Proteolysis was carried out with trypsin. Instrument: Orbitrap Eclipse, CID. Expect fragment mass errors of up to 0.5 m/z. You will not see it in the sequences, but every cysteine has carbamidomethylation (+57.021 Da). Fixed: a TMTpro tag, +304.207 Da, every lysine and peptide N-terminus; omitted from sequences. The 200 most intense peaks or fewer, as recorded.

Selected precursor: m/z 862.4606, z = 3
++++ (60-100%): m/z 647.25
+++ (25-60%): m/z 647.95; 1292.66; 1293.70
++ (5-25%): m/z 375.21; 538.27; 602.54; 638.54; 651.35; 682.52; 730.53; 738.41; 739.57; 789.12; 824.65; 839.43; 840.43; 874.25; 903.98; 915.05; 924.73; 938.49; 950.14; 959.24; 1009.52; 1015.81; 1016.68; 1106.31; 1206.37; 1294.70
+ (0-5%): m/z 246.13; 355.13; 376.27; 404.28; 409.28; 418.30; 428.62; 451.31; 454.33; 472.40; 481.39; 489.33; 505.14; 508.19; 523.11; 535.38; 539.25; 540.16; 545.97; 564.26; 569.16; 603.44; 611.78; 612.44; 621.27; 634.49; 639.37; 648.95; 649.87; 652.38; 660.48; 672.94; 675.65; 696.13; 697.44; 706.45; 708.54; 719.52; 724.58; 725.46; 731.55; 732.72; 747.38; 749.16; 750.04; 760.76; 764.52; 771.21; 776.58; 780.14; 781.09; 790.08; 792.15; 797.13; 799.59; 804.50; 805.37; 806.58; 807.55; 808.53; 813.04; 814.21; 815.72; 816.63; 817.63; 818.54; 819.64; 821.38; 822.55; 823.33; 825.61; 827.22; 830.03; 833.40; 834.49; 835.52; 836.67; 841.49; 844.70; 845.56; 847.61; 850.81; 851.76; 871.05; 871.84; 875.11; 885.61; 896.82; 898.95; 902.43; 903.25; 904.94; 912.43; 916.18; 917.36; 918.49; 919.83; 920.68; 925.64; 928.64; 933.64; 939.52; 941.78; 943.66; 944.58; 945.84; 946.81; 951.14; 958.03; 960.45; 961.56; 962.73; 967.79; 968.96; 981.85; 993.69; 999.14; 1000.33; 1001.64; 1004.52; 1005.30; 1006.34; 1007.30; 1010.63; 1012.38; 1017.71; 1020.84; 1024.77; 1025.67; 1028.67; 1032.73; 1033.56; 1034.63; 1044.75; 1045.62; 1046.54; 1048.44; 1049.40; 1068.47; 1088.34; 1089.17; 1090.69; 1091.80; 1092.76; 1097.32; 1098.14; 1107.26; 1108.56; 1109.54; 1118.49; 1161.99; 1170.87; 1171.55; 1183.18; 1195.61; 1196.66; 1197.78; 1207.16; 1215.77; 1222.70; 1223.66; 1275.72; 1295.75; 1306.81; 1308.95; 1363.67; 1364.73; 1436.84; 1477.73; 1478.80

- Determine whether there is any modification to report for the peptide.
  No.

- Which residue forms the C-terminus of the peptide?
  The residue is arginine (R).

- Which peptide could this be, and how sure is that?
  AILQSGSFNAPWAVTSLYEAR
Match confidence: 99%

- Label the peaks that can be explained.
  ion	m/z
b10^2 or y11^2	647.25
b10	1293.70
y11	1292.66
b17-H2O^2	1015.81
b13^2	824.65
y7	839.43
b18^2	1106.31
b10 M+1	1294.70
y4	538.27
b15^2	924.73
b14^2	874.25
y6	738.41
b12^2	789.12
b4	730.53
y8	938.49
y7 M+1	840.43
y12^2	682.52
y5	651.35
y3	375.21
b3	602.54
y9	1009.52
b9	1222.70
b5	817.63
y8 M+1	939.52
y4 M+1	539.25
b2	489.33
y14^2	813.04
y9 M+1	1010.63
b8	1108.56
y12	1363.67
b4 M+1	731.55
y13	1477.73
b9 M+1	1223.66
y17^2	928.64
y5 M+1	652.38
b8 M+1	1109.54
b5 M+1	818.54
b3 M+1	603.44
y12 M+1	1364.73
y13 M+1	1478.80